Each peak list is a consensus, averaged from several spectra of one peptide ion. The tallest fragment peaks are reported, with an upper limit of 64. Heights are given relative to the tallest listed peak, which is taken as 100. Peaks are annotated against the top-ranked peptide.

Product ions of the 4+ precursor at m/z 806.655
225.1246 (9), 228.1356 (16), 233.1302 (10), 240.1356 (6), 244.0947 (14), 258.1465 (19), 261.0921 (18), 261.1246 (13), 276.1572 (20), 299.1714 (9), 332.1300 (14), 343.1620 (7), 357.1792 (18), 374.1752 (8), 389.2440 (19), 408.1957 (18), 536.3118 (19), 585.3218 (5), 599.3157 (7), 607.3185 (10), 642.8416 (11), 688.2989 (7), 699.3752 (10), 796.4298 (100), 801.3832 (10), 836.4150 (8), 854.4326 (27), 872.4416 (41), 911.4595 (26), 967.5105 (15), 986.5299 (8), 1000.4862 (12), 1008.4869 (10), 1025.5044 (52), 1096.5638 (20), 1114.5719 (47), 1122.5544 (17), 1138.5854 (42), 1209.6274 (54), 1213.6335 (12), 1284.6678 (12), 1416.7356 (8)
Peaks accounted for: b2-H2O = 225.1246; LN internal = 228.1356; PY-CO internal = 233.1302; y2-H2O = 258.1465; ME internal = 261.0921; PY internal = 261.1246; y2 = 276.1572; ALN internal = 299.1714; AME internal = 332.1300; LND internal = 343.1620; MEL internal = 374.1752; y3 = 389.2440; PYF internal = 408.1957; y4 = 536.3118; b11++ = 607.3185; b12++ = 642.8416; y5 = 699.3752; y6 = 796.4298; b8-H2O = 854.4326; b8 = 872.4416; y7 = 911.4595; b9-H2O = 967.5105; y8 = 1025.5044; b10-H2O = 1096.5638; b10 = 1114.5719; y9 = 1138.5854; y10 = 1209.6274; b11 = 1213.6335; b12 = 1284.6678
Potential peptides:
1. ELGTKDDLLEVAMELEN[Deamidated]IALNDPYFIEK (highly likely)
Mods: deamidation on N17
Elemental formula: C144H227N31O50S
Calculated monoisotopic mass: 3222.5894 Da
Explained intensity: 84%
Bonds covered: 13 of 27
Protein match: Citrate synthase (gltA, P0ABH7)
Protein positions: 329-356
Residues the ladder does not order: E1-L8, L9-E10, M13-I18, E27-K28

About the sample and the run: The origin of the sample is Escherichia coli. Fragmented using HCD.